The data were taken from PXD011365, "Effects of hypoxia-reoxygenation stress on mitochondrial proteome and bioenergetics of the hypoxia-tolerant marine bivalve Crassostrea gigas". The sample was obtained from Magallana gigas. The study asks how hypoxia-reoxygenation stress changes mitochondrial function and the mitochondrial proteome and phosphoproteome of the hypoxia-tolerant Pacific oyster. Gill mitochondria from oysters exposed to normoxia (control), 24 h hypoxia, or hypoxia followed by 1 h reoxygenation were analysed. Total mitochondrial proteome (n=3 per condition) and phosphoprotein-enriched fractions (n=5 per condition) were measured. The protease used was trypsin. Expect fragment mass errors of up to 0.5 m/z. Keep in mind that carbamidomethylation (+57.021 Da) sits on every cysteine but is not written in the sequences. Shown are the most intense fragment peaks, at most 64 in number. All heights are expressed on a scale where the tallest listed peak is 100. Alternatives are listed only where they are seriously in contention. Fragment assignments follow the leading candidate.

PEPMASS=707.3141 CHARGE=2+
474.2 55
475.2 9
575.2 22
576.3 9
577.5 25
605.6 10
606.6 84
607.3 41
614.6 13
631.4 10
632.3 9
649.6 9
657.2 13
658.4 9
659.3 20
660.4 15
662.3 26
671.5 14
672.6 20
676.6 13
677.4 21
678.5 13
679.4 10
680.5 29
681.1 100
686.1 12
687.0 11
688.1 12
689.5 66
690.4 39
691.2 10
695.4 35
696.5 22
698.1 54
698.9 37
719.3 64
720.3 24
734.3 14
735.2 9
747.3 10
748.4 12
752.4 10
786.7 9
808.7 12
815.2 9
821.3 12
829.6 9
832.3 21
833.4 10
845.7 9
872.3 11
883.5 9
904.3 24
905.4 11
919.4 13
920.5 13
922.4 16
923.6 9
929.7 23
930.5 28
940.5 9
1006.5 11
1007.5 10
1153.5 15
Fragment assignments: y4 (474.2), y5 (575.2), y6 (662.3), y7 (719.3), y9 (919.4), y10 (1006.5), y11 (1153.5), y11++ (577.5), b6 (695.4), b7 (752.4), b9 (940.5), b7-H2O (734.3), b8-H2O (821.3), b9-H2O (922.4), p-H2O++ (698.1), y4 M+1 (475.2), y5 M+1 (576.3), y7 M+1 (720.3), b9-H2O M+1 (923.6)
Assignment: EMFSSLGSTPDDK (0.99)
Modifications: none | Molecular formula: C59H92N14O24S | Theoretical neutral mass: 1412.6130 Da | Matched intensity: 32% | Bond coverage: 7 of 12 | Residues whose order the peaks leave open: E1-M2, S5-L6, P10-K13